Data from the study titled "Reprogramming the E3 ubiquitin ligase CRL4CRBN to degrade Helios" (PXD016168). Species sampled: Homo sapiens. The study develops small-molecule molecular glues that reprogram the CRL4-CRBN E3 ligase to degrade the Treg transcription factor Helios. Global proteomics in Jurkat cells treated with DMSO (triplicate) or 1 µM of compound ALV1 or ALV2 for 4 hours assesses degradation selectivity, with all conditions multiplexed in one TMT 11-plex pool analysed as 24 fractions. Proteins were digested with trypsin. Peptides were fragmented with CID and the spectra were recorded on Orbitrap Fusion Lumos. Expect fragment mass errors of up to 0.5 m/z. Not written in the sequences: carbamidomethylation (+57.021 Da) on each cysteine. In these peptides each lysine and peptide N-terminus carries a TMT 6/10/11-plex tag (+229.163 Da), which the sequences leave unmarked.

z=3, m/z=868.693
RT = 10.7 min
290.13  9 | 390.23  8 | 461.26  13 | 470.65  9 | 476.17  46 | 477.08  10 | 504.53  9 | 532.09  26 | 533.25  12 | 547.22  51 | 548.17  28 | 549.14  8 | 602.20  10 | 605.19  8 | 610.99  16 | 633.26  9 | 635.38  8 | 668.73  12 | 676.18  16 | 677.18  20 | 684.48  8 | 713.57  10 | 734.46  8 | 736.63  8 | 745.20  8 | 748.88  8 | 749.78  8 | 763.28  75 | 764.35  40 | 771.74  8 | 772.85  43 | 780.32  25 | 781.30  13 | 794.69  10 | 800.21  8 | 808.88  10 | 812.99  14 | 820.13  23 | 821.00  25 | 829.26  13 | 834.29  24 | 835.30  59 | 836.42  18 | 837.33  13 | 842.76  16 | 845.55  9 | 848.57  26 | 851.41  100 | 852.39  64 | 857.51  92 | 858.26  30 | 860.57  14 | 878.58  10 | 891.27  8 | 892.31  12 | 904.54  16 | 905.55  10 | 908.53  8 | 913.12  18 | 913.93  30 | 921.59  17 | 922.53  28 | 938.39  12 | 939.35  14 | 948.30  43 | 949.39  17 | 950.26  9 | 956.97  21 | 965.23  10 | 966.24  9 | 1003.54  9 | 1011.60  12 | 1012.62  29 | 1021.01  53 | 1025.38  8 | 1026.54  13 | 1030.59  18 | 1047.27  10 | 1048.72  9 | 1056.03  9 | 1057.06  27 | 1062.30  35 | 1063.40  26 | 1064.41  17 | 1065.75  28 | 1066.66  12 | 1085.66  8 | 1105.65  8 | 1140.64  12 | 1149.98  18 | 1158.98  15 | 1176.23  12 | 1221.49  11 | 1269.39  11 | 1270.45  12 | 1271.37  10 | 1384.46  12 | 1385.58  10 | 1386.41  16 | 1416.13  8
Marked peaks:
290.13 → y2+
476.17 → y4+
547.22 → y5+
676.18 → y6+
763.28 → y7+
834.29 → y8+
891.27 → y9+
948.30 → y10+
1062.30 → y11+
610.99 → y13++
668.73 → y14++
913.12 → y19++
390.23 → b1+
461.26 → b2+
633.26 → b4+
780.32 → b5+
851.41 → b6+
938.39 → b7+
1025.38 → b8+
1384.46 → b11+
771.74 → b13++
829.26 → b14++
857.51 → b15++
921.59 → b17++
745.20 → y7-H2O+
1056.03 → b20-H2O++
477.08 → y4+ iso1
764.35 → y7+ iso1
781.30 → b5+ iso1
852.39 → b6+ iso1
949.39 → y10+ iso1
1063.40 → y11+ iso1
1385.58 → b11+ iso1
Proposed sequence: CAATM(+15.99)ASSDEDGTNGGASEAGEDR
Estimated confidence: almost certain, 99%
Alternative assignments: none close
Molecular formula: C95[13C]4H159N30[15N]O47S2
Calculated mass: 2603.0551 Da
Backbone bonds with an ion: 18 of 23
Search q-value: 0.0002
Source protein: Very-long-chain (3R)-3-hydroxyacyl-CoA dehydratase 1 (HACD1, B0YJ81)
Taxon: Homo sapiens